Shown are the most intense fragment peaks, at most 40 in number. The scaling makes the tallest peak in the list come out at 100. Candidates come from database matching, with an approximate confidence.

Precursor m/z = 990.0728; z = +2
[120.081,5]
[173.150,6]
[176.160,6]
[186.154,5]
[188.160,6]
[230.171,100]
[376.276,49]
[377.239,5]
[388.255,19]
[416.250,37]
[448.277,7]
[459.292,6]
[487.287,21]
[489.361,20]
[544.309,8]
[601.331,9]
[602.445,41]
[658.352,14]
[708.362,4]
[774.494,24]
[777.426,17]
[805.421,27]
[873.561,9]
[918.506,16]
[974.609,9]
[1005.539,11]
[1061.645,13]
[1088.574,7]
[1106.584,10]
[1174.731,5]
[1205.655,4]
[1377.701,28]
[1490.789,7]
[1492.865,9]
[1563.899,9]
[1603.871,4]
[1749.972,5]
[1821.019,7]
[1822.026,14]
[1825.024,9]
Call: [TMT6plex]-WAGGGFLSTVGDLLK[TMT6plex] (99%)
Mods: a TMT 6/10/11-plex tag on the N-terminus and a TMT 6/10/11-plex tag on K15; Elemental formula: C87[13C]8H149N19[15N]2O24; Explained intensity: 88%; Bonds covered: 13 of 14; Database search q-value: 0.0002; Source protein: Serine beta-lactamase-like protein LACTB, mitochondrial (LACTB, P83111); Species: Homo sapiens
Identified fragments:
[120.081,5] <immonium F>
[173.150,6] <n/a>
[176.160,6] <n/a>
[186.154,5] <n/a>
[188.160,6] <n/a>
[230.171,100] <intact tag>
[376.276,49] <y(1)>
[377.239,5] <n/a>
[388.255,19] <a(1)>
[416.250,37] <b(1)>
[448.277,7] <n/a>
[459.292,6] <a(2)>
[487.287,21] <b(2)>
[489.361,20] <y(2)>
[544.309,8] <b(3)>
[601.331,9] <b(4)>
[602.445,41] <y(3)>
[658.352,14] <b(5)>
[708.362,4] <n/a>
[774.494,24] <y(5)>
[777.426,17] <a(6)>
[805.421,27] <b(6)>
[873.561,9] <y(6)>
[918.506,16] <b(7)>
[974.609,9] <y(7)>
[1005.539,11] <b(8)>
[1061.645,13] <y(8)>
[1088.574,7] <b(9)-18>
[1106.584,10] <b(9)>
[1174.731,5] <y(9)>
[1205.655,4] <b(10)>
[1377.701,28] <b(12)>
[1490.789,7] <b(13)>
[1492.865,9] <y(13)>
[1563.899,9] <y(14)>
[1603.871,4] <b(14)>
[1749.972,5] <n/a>
[1821.019,7] <n/a>
[1822.026,14] <n/a>
[1825.024,9] <n/a>

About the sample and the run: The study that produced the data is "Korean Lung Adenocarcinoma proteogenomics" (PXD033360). The sample comes from Homo sapiens. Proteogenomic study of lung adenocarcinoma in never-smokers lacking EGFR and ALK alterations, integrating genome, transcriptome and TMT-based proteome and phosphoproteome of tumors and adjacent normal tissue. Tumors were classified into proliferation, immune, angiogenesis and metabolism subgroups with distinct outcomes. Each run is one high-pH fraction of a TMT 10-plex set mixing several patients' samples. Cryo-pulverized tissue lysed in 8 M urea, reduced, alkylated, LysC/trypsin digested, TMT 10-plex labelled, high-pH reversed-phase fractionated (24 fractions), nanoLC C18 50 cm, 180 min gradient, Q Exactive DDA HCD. Sample conditions: material: lung tissue; clinical group: never-smoker lung adenocarcinoma without EGFR or ALK alteration; extract: tryptic peptides, high-pH reversed-phase fraction, global proteome; fraction: 1. Enzymatic digestion was performed using trypsin. Data were collected with HCD fragmentation on Q Exactive.